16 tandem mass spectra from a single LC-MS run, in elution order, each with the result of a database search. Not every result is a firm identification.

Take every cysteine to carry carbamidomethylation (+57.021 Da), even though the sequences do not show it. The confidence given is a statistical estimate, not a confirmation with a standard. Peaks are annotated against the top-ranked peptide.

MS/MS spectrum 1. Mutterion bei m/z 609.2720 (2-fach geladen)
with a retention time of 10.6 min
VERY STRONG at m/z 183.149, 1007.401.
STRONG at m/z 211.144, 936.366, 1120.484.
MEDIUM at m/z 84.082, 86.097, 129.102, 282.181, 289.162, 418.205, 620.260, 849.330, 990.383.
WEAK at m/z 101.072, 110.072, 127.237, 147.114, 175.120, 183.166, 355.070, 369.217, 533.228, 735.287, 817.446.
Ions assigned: 86.097 -> imm. L/I, 175.120 -> y1, 183.149 -> a2, 211.144 -> b2, 282.181 -> b3, 289.162 -> y2, 369.217 -> b4, 418.205 -> y3, 533.228 -> y4, 620.260 -> y5, 735.287 -> y6, 849.330 -> y7, 936.366 -> y8, 990.383 -> y9-NH3, 1007.401 -> y9, 1120.484 -> y10
Suggested sequence: PIASNDSDENR 99%
PTMs: none
Precursor mass error: -2.1 ppm

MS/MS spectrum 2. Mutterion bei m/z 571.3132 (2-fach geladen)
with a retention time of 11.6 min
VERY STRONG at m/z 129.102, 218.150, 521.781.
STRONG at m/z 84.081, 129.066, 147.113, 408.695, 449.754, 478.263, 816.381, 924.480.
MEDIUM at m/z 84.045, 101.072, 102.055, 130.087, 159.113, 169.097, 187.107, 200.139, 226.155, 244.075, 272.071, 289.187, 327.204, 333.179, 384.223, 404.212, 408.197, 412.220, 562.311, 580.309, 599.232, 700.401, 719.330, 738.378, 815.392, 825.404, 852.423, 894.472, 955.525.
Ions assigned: 84.081 -> imm. K-NH3, 129.102 -> y1-H2O, 130.087 -> y1-NH3, 147.113 -> y1, 159.113 -> a2, 169.097 -> b2-H2O, 187.107 -> b2, 200.139 -> y2-H2O, 218.150 -> y2, 226.155 -> int KP, 327.204 -> int PTK, 333.179 -> y3, 384.223 -> int GPTK, 404.212 -> y4, 449.754 -> y9++, 478.263 -> y10++, 521.781 -> y11++, 562.311 -> precursor-H2O++, 700.401 -> y7, 924.480 -> b10, 955.525 -> y10
Suggested sequence: VSGPTKPAADAK 99%
PTMs: none
Precursor mass error: -1.8 ppm

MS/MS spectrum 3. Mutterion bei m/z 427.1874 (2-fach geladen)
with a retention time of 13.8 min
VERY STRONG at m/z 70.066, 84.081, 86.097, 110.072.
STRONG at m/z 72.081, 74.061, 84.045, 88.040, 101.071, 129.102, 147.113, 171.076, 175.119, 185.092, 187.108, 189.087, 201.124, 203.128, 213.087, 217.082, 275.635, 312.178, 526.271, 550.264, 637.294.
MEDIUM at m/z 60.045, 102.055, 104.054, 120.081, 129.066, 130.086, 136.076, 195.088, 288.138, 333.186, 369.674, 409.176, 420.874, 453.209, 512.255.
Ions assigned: 60.045 -> imm. S, 70.066 -> imm. P, 74.061 -> a1, 88.040 -> imm. D, 136.076 -> imm. Y, 175.119 -> y1, 189.087 -> a2, 217.082 -> b2, 275.635 -> y4++, 453.209 -> y3, 550.264 -> y4, 637.294 -> y5
Suggested sequence: TN[Deamidated]SPYDR 95%
PTMs: deamidation on N2
Precursor mass error: -1.3 ppm

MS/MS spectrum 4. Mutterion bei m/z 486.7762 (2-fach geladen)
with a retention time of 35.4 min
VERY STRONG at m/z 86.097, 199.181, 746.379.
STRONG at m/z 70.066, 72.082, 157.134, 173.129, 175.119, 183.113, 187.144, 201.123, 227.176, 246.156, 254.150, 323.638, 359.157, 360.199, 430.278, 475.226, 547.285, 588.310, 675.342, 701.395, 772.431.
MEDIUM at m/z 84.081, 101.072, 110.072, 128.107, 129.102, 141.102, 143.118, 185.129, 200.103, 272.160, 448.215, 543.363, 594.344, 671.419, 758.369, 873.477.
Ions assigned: 72.082 -> imm. V, 86.097 -> imm. L/I, 101.072 -> imm. Q, 157.134 -> int AI-CO, 173.129 -> a2, 175.119 -> y1, 183.113 -> b2-H2O, 185.129 -> int AI, 199.181 -> int II-CO, 201.123 -> b2, 227.176 -> int II, 254.150 -> b3-H2O, 272.160 -> b3, 360.199 -> y3, 475.226 -> y4, 588.310 -> y5, 701.395 -> y6, 772.431 -> y7, 873.477 -> y8
Suggested sequence: VTAIIN[Deamidated]GQR 98%
PTMs: deamidation on N6
Precursor mass error: -2.2 ppm

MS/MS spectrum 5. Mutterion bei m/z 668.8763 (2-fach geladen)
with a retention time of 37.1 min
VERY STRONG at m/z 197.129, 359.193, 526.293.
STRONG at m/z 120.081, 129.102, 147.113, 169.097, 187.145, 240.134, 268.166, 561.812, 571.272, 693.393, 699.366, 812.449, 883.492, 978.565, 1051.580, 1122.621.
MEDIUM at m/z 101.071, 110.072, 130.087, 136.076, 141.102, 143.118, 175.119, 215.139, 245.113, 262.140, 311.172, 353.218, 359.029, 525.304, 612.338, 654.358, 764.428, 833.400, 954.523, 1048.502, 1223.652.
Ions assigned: 129.102 -> y1-H2O, 130.087 -> y1-NH3, 141.102 -> int AP-CO, 147.113 -> y1, 169.097 -> int AP, 187.145 -> a2, 197.129 -> b2-H2O, 215.139 -> b2, 240.134 -> int APA, 245.113 -> y2-NH3, 262.140 -> y2, 268.166 -> b3-H2O, 311.172 -> int APAA, 359.193 -> y3, 525.304 -> b6, 526.293 -> y10++, 561.812 -> y11++, 571.272 -> y5, 612.338 -> y12++, 812.449 -> y7, 883.492 -> y8, 954.523 -> y9, 978.565 -> b10, 1051.580 -> y10, 1122.621 -> y11, 1223.652 -> y12
Suggested sequence: ITAPAAVK[Methyl]PDPDK 30%

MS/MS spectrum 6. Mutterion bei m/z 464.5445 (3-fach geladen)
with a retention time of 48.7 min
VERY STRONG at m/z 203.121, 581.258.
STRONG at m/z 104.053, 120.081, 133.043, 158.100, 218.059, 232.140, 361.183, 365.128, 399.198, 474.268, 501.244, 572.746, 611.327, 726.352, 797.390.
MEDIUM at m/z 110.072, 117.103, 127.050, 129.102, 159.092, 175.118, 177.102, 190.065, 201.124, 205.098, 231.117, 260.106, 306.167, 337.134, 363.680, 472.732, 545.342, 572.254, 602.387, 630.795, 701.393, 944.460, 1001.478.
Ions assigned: none
Suggested sequence: not identified

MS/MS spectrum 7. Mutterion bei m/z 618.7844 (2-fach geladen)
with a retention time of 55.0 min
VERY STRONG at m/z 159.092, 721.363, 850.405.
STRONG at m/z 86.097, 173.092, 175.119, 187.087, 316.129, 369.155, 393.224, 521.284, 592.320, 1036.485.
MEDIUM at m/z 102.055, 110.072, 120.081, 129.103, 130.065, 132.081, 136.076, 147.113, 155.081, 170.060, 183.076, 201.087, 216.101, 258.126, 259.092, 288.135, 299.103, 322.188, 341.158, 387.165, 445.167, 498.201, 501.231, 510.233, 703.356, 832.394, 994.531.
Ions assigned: none
Suggested sequence: no peptide assigned

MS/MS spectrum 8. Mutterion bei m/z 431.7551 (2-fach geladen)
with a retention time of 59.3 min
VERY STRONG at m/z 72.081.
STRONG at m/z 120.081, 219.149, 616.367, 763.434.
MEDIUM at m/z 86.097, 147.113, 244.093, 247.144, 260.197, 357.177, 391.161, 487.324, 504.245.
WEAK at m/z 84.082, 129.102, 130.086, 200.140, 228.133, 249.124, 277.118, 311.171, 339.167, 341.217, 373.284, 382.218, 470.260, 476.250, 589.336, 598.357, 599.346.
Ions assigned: 72.081 -> imm. V, 84.082 -> imm. K-NH3, 86.097 -> imm. L/I, 120.081 -> imm. F, 129.102 -> y1-H2O, 130.086 -> y1-NH3, 147.113 -> y1, 200.140 -> int NL-CO, 219.149 -> a2, 228.133 -> int NL, 244.093 -> int EN, 247.144 -> b2, 249.124 -> int FE-CO, 260.197 -> y2, 277.118 -> int FE, 339.167 -> int ENL-H2O, 341.217 -> int NLI, 357.177 -> int ENL, 373.284 -> y3, 382.218 -> y6++, 391.161 -> int FEN, 470.260 -> int ENLI, 487.324 -> y4, 504.245 -> int FENL, 598.357 -> y5-H2O, 616.367 -> y5, 763.434 -> y6
Suggested sequence: VFENLIK 99%
PTMs: none
Precursor mass error: -0.4 ppm

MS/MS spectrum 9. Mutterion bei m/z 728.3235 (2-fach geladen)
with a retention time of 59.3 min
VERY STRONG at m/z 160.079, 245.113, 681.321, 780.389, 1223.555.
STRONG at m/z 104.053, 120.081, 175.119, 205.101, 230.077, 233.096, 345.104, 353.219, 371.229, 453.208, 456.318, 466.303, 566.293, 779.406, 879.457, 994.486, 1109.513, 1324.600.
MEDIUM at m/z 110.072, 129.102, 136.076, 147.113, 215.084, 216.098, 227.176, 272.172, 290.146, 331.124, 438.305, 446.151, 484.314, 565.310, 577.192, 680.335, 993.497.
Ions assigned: 104.053 -> imm. M, 136.076 -> imm. Y, 175.119 -> y1, 205.101 -> a2, 215.084 -> b2-H2O, 216.098 -> int TN, 230.077 -> int ND, 233.096 -> b2, 290.146 -> y2, 331.124 -> int TND, 345.104 -> int NDD, 446.151 -> int TNDD, 453.208 -> y3, 566.293 -> y4, 577.192 -> b5, 681.321 -> y5, 780.389 -> y6, 879.457 -> y7, 994.486 -> y8, 1109.513 -> y9, 1223.555 -> y10, 1324.600 -> y11
Suggested sequence: MTNDDVVDLYN[Deamidated]R 99%
PTMs: deamidation on N11
Precursor mass error: -1.6 ppm

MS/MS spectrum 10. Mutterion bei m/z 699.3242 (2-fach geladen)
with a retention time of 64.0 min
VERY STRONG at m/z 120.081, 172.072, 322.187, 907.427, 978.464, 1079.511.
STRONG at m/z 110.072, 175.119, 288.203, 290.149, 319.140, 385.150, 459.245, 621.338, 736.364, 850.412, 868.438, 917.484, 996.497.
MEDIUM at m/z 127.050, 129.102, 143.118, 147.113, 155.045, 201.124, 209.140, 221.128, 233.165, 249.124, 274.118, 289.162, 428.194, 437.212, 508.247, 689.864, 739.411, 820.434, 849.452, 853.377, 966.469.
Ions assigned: 120.081 -> imm. F, 155.045 -> b2-NH3, 172.072 -> b2, 175.119 -> y1, 221.128 -> int FT-CO, 249.124 -> int FT, 319.140 -> b3, 322.187 -> y2, 437.212 -> y3, 508.247 -> y4, 621.338 -> y5, 736.364 -> y6, 850.412 -> y7, 907.427 -> y8, 978.464 -> y9, 1079.511 -> y10
Suggested sequence: GNFTAGNDLADFR 99%
PTMs: none
Precursor mass error: -2.4 ppm

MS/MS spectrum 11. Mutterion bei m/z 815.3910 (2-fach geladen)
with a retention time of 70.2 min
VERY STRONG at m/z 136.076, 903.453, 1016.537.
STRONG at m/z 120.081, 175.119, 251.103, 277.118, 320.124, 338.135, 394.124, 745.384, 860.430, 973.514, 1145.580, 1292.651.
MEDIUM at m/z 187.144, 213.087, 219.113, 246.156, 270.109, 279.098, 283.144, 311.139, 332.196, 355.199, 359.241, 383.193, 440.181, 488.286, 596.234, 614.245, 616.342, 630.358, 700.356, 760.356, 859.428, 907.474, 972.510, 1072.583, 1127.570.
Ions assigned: 120.081 -> imm. F, 136.076 -> imm. Y, 175.119 -> y1, 251.103 -> int SY, 277.118 -> int FE, 283.144 -> int YF-CO, 311.139 -> int YF, 320.124 -> b3-H2O, 338.135 -> b3, 359.241 -> y3, 440.181 -> int YFE, 488.286 -> y4, 596.234 -> b5-H2O, 614.245 -> b5, 616.342 -> y5, 745.384 -> y6, 903.453 -> y8, 1016.537 -> y9, 1127.570 -> y10-H2O, 1145.580 -> y10, 1292.651 -> y11
Suggested sequence: SSYFELSAEQQ[Deamidated]AIR 90%; or SSYFELSAEQ[Deamidated]QAIR 5%
The fragments leave the site open.
PTMs: deamidation on Q11
Precursor mass error: -0.5 ppm

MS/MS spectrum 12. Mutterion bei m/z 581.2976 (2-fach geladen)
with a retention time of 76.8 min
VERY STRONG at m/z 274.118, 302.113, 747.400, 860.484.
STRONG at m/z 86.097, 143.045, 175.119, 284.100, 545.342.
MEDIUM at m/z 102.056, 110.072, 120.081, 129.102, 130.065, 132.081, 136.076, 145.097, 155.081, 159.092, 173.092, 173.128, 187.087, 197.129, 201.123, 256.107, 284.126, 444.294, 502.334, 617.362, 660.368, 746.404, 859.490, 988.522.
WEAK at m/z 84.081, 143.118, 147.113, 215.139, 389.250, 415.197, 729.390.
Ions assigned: none
Suggested sequence: unknown

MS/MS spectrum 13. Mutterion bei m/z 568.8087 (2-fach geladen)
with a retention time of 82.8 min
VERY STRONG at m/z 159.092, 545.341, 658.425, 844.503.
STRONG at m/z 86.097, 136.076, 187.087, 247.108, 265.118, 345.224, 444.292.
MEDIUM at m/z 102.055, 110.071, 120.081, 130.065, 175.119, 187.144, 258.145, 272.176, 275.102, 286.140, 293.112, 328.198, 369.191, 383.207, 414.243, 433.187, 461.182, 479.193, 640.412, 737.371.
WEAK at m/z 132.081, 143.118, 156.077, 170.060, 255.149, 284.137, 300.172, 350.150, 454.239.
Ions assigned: none
Suggested sequence: no reliable match

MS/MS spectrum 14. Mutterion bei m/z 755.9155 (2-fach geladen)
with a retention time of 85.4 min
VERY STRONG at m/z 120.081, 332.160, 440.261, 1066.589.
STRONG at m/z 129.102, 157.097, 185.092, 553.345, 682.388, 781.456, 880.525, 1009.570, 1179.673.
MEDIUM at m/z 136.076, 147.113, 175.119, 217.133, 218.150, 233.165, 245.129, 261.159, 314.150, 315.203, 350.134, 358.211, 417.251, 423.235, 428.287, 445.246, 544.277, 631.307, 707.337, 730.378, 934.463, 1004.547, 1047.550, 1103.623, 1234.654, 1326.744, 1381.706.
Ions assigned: 120.081 -> imm. F, 129.102 -> y1-H2O, 147.113 -> y1, 218.150 -> y2, 428.287 -> y4
Suggested sequence: KFMVEFLGEPLAK selected as M+2 60%

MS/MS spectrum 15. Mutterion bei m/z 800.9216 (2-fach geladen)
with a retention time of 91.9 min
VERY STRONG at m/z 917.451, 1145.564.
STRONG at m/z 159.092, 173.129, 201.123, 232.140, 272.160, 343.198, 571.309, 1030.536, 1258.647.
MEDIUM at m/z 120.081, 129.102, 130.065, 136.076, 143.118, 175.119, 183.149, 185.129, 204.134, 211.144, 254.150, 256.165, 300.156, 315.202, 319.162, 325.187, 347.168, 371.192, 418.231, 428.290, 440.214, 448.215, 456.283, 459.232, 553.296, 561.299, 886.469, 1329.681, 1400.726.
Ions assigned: none
Suggested sequence: not identified

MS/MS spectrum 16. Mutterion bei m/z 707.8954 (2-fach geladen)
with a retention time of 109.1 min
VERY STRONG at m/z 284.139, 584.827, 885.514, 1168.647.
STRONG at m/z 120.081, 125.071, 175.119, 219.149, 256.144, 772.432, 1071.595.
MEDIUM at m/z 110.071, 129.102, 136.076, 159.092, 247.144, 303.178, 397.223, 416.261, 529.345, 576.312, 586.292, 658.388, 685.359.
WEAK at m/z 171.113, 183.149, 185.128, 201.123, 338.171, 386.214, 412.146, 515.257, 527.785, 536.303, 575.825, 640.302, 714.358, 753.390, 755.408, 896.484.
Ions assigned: none
Suggested sequence: unidentified

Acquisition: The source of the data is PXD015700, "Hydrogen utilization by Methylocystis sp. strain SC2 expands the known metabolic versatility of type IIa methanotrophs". Sampled organism(s): Methylocystis hydrogenophila. Sample details: strain: SC2; material: cells. Proteins were proteolysed with trypsin. The measurements were made on Q Exactive.